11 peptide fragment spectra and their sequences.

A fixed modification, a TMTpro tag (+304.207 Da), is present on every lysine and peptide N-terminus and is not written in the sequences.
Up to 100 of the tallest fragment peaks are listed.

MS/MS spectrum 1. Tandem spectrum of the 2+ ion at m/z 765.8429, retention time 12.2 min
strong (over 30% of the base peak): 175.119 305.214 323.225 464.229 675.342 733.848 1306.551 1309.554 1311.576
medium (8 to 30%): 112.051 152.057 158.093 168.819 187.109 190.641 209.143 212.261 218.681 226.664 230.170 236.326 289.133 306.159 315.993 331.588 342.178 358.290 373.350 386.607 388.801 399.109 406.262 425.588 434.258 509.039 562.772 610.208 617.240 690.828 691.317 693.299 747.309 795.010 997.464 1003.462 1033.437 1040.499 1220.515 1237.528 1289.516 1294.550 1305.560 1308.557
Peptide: EM[Oxidation]QENDASMR (0.99)
Protein match: Cytochrome b-c1 complex subunit 1, mitochondrial (UQCRC1, P31930)
Protein positions: 171-180
Fragment annotation:
158.093: y1-NH3+
175.119: y1+
289.133: y2-NH3+
305.214: whole tag
306.159: y2+
406.262: a1+
434.258: b1+
464.229: y4+
693.299: y6+
733.848: precursor-CH4SO++
1003.462: b6-CH4SO+
1033.437: y9-CH4SO+

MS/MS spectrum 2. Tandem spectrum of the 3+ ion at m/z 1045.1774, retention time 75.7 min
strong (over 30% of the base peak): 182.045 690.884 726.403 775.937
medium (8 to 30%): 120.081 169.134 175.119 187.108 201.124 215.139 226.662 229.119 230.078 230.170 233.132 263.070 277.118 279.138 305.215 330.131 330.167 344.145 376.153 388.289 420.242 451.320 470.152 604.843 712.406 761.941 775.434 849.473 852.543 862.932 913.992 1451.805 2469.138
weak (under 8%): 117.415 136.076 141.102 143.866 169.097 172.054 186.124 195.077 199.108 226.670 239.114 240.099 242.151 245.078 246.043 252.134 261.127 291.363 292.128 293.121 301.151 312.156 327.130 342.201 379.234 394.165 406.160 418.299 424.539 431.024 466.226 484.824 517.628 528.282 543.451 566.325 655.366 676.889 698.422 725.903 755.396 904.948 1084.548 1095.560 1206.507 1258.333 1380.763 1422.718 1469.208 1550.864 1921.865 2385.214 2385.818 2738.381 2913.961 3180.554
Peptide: DKPSGDTAAVFEEGGDVDDLLDM[Oxidation]I (0.90)
Protein match: X-ray repair cross-complementing protein 5 (XRCC5, P13010)
Protein positions: 709-732
Fragment annotation:
120.081: imm. F
201.124: int DL-CO
215.139: y2-CH4SO+
229.119: int DL
230.078: int GGD
242.151: int AAV
261.127: y2-H2O+
263.070: int DM[Oxidation]
277.118: int FE
279.138: y2+
305.215: whole tag
330.131: int DVD
330.167: y3-CH4SO+
342.201: int DLL
344.145: int DDL
376.153: y3-H2O+
394.165: y3+
406.160: int FEE
420.242: b1+
604.843: b6++
655.366: b7++
690.884: b8++
726.403: b9++
775.937: b10++
849.473: b11++
852.543: b2+
913.992: b12++
1380.763: b8+
1451.805: b9+
1550.864: b10+

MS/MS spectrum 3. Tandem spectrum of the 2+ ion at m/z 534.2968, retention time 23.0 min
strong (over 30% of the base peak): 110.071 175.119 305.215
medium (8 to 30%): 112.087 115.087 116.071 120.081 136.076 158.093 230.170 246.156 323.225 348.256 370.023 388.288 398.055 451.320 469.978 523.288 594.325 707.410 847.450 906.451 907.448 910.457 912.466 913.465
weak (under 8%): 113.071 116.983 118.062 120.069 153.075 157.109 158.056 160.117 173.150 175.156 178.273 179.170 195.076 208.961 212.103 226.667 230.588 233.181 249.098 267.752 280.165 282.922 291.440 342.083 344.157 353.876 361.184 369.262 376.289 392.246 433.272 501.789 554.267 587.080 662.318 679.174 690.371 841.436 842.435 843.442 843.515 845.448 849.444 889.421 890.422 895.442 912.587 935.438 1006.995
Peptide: SMALADR (0.90)
Protein match: ATP-dependent RNA helicase DDX55 (DDX55, Q8NHQ9)
Protein positions: 409-415
Fragment annotation:
112.087: imm. R-NH3
157.109: y1-H2O+
158.093: y1-NH3+
175.119: y1+
305.215: whole tag
344.157: y3-NH3+
361.184: y3+
392.246: b1+
523.288: b2+
594.325: b3+
707.410: b4+

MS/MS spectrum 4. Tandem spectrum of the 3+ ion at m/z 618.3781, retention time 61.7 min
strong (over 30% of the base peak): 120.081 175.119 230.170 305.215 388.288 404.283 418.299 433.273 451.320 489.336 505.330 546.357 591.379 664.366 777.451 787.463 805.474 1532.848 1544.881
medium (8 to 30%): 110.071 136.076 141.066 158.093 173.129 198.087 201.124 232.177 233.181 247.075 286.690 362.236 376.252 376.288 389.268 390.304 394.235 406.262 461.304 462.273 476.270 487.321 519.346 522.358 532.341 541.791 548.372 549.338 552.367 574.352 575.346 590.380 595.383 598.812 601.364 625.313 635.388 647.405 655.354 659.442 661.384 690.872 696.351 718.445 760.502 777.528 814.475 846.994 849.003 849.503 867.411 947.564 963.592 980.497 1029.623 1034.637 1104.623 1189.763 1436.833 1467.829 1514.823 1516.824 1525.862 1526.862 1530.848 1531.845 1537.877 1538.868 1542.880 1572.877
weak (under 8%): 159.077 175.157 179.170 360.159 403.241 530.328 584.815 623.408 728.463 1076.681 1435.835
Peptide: LMDLLGEGLKR (0.99)
Protein match: Arginine--tRNA ligase, cytoplasmic (RARS1, P54136)
Protein positions: 462-472
Fragment annotation:
158.093: y1-NH3+
175.119: y1+
305.215: whole tag
389.268: y4++
390.304: a1+
418.299: b1+
530.328: y7-NH3++
549.338: b2+
595.383: y8++
664.366: b3+
760.502: y4-NH3+
777.451: b4+
777.528: y4+
947.564: b6+
963.592: y6+
1076.681: y7+
1189.763: y8+
1435.835: y10+
1436.833: y10+ 13C

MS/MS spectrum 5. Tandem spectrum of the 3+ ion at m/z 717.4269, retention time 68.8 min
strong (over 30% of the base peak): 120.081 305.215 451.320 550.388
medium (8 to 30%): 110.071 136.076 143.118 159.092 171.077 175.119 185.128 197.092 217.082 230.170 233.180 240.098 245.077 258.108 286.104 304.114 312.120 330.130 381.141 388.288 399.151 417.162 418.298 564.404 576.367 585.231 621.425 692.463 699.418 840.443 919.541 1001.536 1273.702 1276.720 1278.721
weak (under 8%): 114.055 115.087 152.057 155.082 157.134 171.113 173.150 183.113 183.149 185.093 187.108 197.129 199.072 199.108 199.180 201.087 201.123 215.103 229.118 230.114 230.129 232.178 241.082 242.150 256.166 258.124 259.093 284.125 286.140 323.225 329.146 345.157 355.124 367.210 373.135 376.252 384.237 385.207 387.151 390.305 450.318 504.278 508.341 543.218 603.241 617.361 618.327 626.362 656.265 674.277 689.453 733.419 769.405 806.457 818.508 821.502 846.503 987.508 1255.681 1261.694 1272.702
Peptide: NINSLQEELLQLK (0.85)
Protein match: GRIP and coiled-coil domain-containing protein 2 (GCC2, Q8IWJ2)
Protein positions: 233-245
Fragment annotation:
305.215: whole tag
451.320: y1+
564.404: y2+
692.463: y3+
733.419: b4+
818.508: a5+
846.503: b5+

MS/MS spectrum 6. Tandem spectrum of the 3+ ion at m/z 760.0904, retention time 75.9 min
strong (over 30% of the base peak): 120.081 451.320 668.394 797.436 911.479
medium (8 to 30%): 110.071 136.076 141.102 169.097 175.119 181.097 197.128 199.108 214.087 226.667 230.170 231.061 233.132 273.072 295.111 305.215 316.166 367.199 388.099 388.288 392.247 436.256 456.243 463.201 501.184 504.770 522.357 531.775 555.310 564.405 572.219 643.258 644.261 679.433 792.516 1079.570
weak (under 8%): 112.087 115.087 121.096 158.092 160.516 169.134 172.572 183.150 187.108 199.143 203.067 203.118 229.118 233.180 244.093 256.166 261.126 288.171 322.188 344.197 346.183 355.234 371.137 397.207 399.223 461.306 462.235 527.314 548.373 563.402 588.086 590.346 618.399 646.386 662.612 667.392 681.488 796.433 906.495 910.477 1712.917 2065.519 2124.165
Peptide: SYLENPAFM[Oxidation]LLDLK (0.99)
Protein match: Lipoamide acyltransferase component of branched-chain alpha-keto acid dehydrogenase complex, mitochondrial (DBT, P11182)
Protein positions: 469-482
Fragment annotation:
120.081: imm. F
136.076: imm. Y
141.102: int PA-CO
169.097: int PA
229.118: int LD
233.132: int M[Oxidation]L-CO
244.093: int EN
261.126: int M[Oxidation]L
295.111: int FM[Oxidation]
305.215: whole tag
316.166: int PAF
392.247: b1+
451.320: y1+
463.201: int PAFM[Oxidation]
527.314: a2+
555.310: b2+
564.405: y2+
668.394: b3+
679.433: y3+
792.516: y4+
797.436: b4+
911.479: b5+
1079.570: b7+

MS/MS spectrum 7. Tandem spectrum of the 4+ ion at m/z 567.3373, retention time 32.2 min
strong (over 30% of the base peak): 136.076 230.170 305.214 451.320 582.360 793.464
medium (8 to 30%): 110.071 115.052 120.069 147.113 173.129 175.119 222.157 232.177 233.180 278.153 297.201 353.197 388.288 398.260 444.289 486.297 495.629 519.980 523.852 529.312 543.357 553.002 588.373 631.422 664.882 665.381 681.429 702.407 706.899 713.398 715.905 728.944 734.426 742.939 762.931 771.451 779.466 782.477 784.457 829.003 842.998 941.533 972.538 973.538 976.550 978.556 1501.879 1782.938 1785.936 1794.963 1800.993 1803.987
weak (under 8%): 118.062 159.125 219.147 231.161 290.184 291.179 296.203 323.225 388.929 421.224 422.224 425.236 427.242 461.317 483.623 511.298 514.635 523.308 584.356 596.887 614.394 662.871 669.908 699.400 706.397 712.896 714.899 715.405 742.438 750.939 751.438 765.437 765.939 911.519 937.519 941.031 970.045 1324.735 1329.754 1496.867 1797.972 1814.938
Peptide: RVAKEYETVMK (0.99)
Protein match: Cleavage stimulation factor subunit 3 (CSTF3, Q12996)
Protein positions: 218-228
Fragment annotation:
136.076: imm. Y
231.161: b1++
305.214: whole tag
398.260: b5+++
451.320: y1+
461.317: b1+
495.629: b7+++
523.852: b4-NH3++
529.312: b8+++
543.357: b2-NH3+
582.360: y2+
588.373: b5-NH3++
596.887: b5++
614.394: b3-NH3+
631.422: b3+
669.908: b6-NH3++
681.429: y3+
734.426: b7-NH3++
742.939: b7++
782.477: y4+
784.457: b8-H2O++
793.464: b8++
842.998: b9++
911.519: y5+

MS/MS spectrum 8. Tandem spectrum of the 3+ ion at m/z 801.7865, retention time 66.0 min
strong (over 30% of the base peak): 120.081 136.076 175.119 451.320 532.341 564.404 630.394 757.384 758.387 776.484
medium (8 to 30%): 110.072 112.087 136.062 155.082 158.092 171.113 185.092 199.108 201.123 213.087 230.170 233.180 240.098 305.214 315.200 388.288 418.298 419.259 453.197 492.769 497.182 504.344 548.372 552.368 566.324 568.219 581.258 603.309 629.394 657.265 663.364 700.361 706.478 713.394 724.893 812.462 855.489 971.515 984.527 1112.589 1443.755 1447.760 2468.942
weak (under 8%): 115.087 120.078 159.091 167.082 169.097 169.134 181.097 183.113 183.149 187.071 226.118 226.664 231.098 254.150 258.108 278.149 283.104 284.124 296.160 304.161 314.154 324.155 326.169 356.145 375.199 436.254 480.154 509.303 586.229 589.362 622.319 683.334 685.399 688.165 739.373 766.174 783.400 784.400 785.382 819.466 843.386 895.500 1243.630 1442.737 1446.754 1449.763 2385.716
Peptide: NLPPEEQMISALPDIK (0.99)
Protein match: Protein phosphatase 1G (PPM1G, O15355)
Protein positions: 410-425
Fragment annotation:
305.214: whole tag
324.155: int PPE
326.169: int LPD
356.145: int PEE
419.259: b1+
451.320: y1+
453.197: int PPEE
504.344: a2+
532.341: b2+
564.404: y2+
581.258: int PPEEQ
629.394: b3+
776.484: y4+
855.489: b5+
984.527: b6+
1112.589: b7+
1243.630: b8+
1443.755: b10+

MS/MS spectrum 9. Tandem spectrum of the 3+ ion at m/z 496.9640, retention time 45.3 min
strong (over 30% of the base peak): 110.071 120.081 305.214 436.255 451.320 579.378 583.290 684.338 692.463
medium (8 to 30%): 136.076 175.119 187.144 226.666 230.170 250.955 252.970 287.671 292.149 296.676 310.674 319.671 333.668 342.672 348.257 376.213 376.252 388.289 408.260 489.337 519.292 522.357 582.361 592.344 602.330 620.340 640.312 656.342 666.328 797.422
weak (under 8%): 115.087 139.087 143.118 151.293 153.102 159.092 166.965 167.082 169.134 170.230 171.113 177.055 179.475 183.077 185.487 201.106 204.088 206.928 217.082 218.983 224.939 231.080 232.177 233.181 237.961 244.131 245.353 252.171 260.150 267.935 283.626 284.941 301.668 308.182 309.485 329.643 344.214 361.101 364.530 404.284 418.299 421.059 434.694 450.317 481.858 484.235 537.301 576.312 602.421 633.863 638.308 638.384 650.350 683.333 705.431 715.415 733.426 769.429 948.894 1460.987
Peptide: MM[Oxidation]TILGAK (0.99)
Protein match: Chromodomain-helicase-DNA-binding protein 3 (CHD3, Q12873)
Protein positions: 185-192
Fragment annotation:
143.118: int LG-CO
171.113: int LG
305.214: whole tag
408.260: a1+
436.255: b1+
451.320: y1+
519.292: b2-CH4SO+
522.357: y2+
579.378: y3+
583.290: b2+
620.340: b3-CH4SO+
656.342: a3+
666.328: b3-H2O+
684.338: b3+
692.463: y4+
733.426: b4-CH4SO+
769.429: a4+
797.422: b4+

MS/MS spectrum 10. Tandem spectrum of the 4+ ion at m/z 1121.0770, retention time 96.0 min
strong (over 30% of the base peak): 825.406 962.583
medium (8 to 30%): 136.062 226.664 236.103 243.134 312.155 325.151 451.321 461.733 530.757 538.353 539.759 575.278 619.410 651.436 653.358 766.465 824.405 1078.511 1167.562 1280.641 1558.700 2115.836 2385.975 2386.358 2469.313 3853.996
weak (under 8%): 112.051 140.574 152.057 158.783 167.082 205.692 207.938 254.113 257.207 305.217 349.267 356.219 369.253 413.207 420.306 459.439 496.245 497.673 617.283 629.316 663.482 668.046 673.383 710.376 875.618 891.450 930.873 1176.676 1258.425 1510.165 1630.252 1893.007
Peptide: GYQGDPSSALLELLDPEQNANFLDHYLDVPVDLSK (0.90)
Protein match: Lon protease homolog, mitochondrial (LONP1, P36776)
Protein positions: 598-632
Fragment annotation:
305.217: whole tag
312.155: int DVP
356.219: int LLE
451.321: y1+
538.353: y2+
651.436: y3+
653.358: b3+
710.376: b4+
766.465: y4+
825.406: b5+
962.583: y6+
1078.511: b8-H2O+
1167.562: b9+
1176.676: y8+
1280.641: b10+

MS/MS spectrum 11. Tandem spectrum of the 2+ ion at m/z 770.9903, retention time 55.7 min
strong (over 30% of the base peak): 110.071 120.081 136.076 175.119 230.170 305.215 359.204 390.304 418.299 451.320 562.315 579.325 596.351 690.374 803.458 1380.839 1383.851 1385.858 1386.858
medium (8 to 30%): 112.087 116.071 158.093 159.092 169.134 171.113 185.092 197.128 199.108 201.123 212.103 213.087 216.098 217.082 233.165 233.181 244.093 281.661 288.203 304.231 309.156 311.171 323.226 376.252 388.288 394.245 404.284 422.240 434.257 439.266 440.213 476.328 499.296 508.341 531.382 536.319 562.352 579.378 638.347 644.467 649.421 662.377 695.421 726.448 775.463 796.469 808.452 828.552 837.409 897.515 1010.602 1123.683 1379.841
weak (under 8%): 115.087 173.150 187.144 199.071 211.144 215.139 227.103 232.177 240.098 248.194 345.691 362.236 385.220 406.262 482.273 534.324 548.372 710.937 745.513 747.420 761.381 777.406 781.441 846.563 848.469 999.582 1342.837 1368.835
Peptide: ILITTVPPNLR (0.99)
Protein match: Interleukin enhancer-binding factor 2 (ILF2, Q12905)
Protein positions: 175-185
Fragment annotation:
112.087: imm. R-NH3
158.093: y1-NH3+
175.119: y1+
288.203: y2+
305.215: whole tag
309.156: int PPN
385.220: y3-NH3+
390.304: a1+
418.299: b1+
422.240: int PPNL
482.273: y4-NH3+
499.296: y4+
531.382: b2+
579.325: y5-NH3+
596.351: y5+
644.467: b3+
695.421: y6+
745.513: b4+
796.469: y7+
828.552: b5-H2O+
846.563: b5+
897.515: y8+
1010.602: y9+
1123.683: y10+

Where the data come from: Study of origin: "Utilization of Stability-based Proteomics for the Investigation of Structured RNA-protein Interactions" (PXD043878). The sample was sourced from Homo sapiens. Cleaved with trypsin. Measured on Orbitrap Exploris 480 (HCD).